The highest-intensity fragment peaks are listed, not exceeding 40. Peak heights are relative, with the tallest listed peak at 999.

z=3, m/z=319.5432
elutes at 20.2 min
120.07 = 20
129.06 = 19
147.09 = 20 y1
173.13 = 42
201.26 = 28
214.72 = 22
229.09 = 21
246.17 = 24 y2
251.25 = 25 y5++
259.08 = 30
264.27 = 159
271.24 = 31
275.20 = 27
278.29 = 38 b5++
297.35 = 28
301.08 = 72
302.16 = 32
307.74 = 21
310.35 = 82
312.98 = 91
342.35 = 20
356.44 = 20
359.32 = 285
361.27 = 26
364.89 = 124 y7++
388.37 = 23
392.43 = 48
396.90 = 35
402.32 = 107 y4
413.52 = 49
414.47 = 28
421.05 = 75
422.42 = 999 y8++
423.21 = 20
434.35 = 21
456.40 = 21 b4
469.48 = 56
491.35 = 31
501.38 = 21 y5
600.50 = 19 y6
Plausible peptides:
  IDKVVGVVK 98%
Formula: C44H81N11O12
Error: +1.2 ppm
Explained intensity: 49%
Backbone bonds with an ion: 7 of 8
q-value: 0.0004
Neutral mass: 955.608 Da
Residues whose order the peaks leave open: G6-V7

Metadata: Sample details: run type: fraction series; organism: Methanosaeta and Candidatus Velamenicoccus archaeovorus (enrichment culture); material: cells; medium: methanogenic medium with limonene as carbon source; extract: 10 000 S pellet (10kS cells); fraction: gel slice 02. Digestion protease: trypsin. Acquisition details: instrument LTQ Orbitrap Velos, fragmentation CID. Fragments were measured at unit resolution, so match them within 0.5 m/z.